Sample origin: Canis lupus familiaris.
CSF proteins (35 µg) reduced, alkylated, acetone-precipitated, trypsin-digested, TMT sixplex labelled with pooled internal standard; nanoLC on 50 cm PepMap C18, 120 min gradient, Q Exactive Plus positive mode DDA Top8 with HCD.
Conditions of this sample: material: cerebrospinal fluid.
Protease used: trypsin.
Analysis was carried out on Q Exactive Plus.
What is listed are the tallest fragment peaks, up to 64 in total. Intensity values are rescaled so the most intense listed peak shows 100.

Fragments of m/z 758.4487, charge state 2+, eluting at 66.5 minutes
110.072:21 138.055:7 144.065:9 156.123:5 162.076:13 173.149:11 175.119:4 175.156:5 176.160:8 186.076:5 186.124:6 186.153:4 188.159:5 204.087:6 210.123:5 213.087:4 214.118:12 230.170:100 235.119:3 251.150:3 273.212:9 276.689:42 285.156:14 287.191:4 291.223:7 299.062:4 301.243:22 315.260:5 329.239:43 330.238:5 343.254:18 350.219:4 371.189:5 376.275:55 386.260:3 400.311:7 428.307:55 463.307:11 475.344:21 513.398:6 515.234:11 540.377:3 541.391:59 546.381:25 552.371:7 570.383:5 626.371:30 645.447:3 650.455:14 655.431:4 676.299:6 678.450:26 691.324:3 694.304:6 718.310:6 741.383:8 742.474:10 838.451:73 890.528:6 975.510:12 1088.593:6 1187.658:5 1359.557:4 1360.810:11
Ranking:
  [+229.1629]-VVLHPDYSK[+229.1629]: 0.99
Intensity explained: 62%; Backbone bonds with an ion: 7 of 8; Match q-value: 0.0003; Observed mass: 1514.883 Da
Explained peaks: 230.170: cleaved tag, 838.451: y5, 541.391: b3, 428.307: b2, 376.275: y1, 329.239: b1, 626.371: y3, 678.450: b4, 301.243: a1, 110.072: imm(H), 650.455: a4, 975.510: y6, 463.307: y2, 400.311: a2, 890.528: b6, 1088.593: y7, 513.398: a3, 1187.658: y8, 213.087: internal PD, 350.219: internal VLH, 235.119: internal HP, 251.150: internal LH